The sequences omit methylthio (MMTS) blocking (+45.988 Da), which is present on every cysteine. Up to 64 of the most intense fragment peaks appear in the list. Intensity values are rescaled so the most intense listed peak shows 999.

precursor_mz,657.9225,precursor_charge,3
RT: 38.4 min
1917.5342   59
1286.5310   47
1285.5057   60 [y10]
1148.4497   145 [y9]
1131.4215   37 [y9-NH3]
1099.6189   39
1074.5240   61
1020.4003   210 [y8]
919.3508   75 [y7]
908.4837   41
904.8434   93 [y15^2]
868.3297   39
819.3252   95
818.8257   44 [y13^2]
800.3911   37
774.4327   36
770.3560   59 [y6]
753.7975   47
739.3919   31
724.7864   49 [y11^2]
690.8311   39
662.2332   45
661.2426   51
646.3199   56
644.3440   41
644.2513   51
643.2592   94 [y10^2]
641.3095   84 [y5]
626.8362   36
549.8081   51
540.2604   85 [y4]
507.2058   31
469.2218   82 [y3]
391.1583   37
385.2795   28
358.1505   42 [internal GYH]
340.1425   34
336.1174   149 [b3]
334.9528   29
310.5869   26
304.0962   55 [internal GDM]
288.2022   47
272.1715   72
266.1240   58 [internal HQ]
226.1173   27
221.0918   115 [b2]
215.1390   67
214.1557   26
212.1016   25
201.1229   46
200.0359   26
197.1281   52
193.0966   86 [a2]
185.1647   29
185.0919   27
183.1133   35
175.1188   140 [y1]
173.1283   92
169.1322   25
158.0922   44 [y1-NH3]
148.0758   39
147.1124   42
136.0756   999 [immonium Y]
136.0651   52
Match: YGDMGYHQTCETAYMR
Conf.: firm
Formula: C82H118N22O27S4
Precursor error: +1.9 ppm
Explained intensity: 61%
Cleavages seen: 13 of 15
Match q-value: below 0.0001
From protein: NADH dehydrogenase [ubiquinone] 1 beta subcomplex subunit 10 (LOC103522507, A0A3Q0JMM6)
Location: 34-49
Species: Diaphorina citri

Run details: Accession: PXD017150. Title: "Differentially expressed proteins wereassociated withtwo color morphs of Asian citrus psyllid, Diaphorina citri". Species: Diaphorina citri. The protease used was trypsin. Instrument for these spectra: Q Exactive.